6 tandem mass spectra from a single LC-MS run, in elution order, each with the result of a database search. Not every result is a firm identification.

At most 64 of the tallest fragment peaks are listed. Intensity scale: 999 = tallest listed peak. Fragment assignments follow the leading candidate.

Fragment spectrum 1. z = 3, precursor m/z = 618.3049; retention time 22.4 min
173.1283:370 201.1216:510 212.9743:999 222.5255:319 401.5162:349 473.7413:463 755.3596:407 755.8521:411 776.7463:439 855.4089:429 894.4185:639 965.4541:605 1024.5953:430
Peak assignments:
  755.36 y14++
  855.41 y16++
  894.42 y8
  965.45 y9
Leading candidate: AASLETSNLASSSNSEKR picked at isotope +1
Certainty: about even, 60%

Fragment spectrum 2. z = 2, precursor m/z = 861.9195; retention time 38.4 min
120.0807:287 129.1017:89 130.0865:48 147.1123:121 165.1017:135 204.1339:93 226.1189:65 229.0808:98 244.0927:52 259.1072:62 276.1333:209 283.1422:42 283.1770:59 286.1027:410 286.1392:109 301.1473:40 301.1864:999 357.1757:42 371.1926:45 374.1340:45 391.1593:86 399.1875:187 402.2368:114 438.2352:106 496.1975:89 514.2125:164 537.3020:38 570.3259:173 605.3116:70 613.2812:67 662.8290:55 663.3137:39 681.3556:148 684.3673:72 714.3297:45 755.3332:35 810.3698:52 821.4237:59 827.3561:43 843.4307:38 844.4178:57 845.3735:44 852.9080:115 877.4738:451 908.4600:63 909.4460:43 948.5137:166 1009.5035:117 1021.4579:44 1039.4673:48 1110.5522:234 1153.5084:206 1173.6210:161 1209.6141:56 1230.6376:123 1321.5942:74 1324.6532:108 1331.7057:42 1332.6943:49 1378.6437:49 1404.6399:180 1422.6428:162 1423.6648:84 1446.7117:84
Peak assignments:
  129.10 y1-H2O
  130.09 y1-NH3
  147.11 y1
  204.13 y2
  229.08 b2
  283.18 y3-H2O
  286.10 b3
  286.14 internal-GLD
  301.19 y3
  357.18 internal-AGLD
  371.19 a4
  399.19 b4
  402.24 y4
  496.20 b5-H2O
  514.21 b5
  570.33 y6
  605.31 y12++
  613.28 b6
  662.83 y13++
  684.37 y7
  714.33 b7
  821.42 y8
  852.91 parent-H2O++
  908.46 y9
  1009.50 y10
  1021.46 b10-H2O
  1039.47 b10
  1110.55 y11
  1153.51 b11
  1209.61 y12
  1321.59 b13
  1324.65 y13
  1404.64 b14-H2O
  1422.64 b14
Leading candidate: [Formyl]-EAGLDVTTSHNPATPGK
Certainty: highly likely, 90%

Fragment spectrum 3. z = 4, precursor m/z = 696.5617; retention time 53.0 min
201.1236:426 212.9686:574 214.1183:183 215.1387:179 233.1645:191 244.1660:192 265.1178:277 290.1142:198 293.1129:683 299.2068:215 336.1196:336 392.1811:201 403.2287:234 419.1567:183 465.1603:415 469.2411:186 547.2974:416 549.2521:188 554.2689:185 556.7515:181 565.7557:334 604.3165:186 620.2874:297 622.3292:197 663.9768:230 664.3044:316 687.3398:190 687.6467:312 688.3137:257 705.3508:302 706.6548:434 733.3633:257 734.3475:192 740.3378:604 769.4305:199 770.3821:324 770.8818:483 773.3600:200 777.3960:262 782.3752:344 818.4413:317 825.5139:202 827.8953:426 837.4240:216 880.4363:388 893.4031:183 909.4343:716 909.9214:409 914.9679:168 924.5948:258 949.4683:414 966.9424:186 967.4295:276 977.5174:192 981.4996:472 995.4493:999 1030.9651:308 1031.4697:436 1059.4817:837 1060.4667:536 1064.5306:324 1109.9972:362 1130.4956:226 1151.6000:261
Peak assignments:
  336.12 b3
  392.18 internal-YEV
  403.23 y3
  465.16 b4
  663.98 y16+++
  687.65 y17+++
  706.65 y18+++
  740.34 y19+++
  770.38 y12++
  770.88 y12++ isotope
  773.36 y20+++
  777.40 y6
  827.90 y13++
  909.43 y14++
  966.94 y15++
  995.45 y16++
  1030.97 y17++
  1031.47 y17++ isotope
  1059.48 y18++
  1110.00 y19++
Leading candidate: GDYEVTGAGDYDYSRDQLMKDVER picked at isotope +1
Certainty: almost certain, 99%

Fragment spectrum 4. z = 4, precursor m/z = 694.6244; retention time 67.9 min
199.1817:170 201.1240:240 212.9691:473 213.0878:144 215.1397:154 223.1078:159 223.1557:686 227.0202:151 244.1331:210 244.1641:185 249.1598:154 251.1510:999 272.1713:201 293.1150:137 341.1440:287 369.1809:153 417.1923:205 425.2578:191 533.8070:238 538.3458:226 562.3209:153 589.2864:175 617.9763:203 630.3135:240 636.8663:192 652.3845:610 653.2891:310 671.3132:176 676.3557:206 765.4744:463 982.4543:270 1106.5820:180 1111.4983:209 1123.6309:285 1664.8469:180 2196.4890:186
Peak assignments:
  213.09 internal-PD
  223.11 b4-H2O++
  223.16 a2
  251.15 b2
  425.26 y3
  533.81 y9++
  538.35 y4
  562.32 y10++
  652.38 y5
  765.47 y6
  982.45 b8
  1106.58 y10-NH3
  1111.50 b9
  1123.63 y10
Leading candidate: HLPDNEYIEKVEIAGPGFINIHLR picked at isotope +1
Certainty: highly likely, 90%

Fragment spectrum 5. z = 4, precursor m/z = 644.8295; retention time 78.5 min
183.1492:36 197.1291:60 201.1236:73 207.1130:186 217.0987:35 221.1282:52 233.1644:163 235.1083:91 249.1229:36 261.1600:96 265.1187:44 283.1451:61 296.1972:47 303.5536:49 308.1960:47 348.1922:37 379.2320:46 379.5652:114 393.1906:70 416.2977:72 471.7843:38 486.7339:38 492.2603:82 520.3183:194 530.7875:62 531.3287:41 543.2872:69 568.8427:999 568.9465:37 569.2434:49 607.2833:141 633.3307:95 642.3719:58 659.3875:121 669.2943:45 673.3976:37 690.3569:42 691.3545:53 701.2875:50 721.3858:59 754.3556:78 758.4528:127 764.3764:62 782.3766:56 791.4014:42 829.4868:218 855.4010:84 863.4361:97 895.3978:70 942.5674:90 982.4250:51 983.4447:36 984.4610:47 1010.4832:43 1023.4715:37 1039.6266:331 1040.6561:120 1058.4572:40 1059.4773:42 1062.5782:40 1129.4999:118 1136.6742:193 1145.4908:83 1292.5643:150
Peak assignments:
  207.11 a2
  217.10 b2-H2O
  235.11 b2
  308.20 internal-PPL
  379.23 internal-PPLA
  379.57 y10+++
  416.30 y3
  471.78 y8++
  520.32 y9++
  531.33 y4
  568.84 y10++
  642.37 y11++
  659.39 y5
  701.29 b6
  758.45 y6
  829.49 y7
  942.57 y8
  982.43 b8-H2O
  1039.63 y9
  1129.50 b9
  1136.67 y10
  1292.56 b10
Leading candidate: FSEAEHWLEYFPPLAVQDLKR picked at isotope +1
Certainty: almost certain, 99%

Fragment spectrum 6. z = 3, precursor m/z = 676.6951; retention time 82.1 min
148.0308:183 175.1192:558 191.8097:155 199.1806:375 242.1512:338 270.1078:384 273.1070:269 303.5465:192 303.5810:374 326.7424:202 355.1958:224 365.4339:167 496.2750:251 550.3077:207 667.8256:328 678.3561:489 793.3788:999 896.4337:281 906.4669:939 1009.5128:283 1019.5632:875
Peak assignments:
  175.12 y1
  242.15 internal-IQ
  270.11 internal-PGD
  273.11 b2
  496.28 internal-PGDII
  550.31 y4
  678.36 y5
  793.38 y6
  896.43 b8
  906.47 y7
  1009.51 b9
  1019.56 y8
Leading candidate: E[Methyl]EIQPGDIIIIDQFIDR
Certainty: about even, 45%
Next best: EE[Methyl]IQPGDIIIIDQFIDR, about even, 45%
The doubt is over which residue is modified.

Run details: Origin (species): Bos taurus. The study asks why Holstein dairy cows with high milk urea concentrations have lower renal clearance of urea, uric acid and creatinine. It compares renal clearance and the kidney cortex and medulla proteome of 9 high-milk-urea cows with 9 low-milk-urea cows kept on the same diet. Protease: trypsin. Acquired on Q Exactive HF.